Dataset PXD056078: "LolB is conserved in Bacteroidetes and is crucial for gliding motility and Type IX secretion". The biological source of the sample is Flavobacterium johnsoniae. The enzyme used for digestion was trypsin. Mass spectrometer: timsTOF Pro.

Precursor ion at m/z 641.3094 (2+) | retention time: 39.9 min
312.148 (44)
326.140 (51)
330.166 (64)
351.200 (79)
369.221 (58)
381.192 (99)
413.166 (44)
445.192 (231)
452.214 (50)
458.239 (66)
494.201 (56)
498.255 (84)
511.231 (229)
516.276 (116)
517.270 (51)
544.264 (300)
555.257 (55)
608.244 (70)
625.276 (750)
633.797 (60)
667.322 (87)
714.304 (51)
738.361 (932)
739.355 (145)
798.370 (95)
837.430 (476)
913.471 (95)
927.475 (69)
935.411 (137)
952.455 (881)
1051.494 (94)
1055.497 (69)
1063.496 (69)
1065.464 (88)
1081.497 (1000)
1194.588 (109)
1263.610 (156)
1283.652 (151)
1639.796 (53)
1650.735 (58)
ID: SLEDVINC[+57.0215]GFK
Confidence: 99%
Mods: carbamidomethylation on C8
Molecular formula: C55H88N14O19S
Calculated monoisotopic mass: 1280.6071 Da
Backbone bonds with an ion: 8 of 10
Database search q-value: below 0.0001
Precursor neutral mass: 1280.604 Da
Residues the ladder does not order: G9-K11
Explained peaks: y(3) at 351.200, y(4) at 511.231, y(5) at 625.276, y(6) at 738.361, y(7) at 837.430, y(8) at 952.455, y(9) at 1081.497, y(10) at 1194.588, b(3) at 330.166, b(4) at 445.192, b(5) at 544.264, y(4)-NH3 at 494.201, y(5)-NH3 at 608.244, y(9)-H2O at 1063.496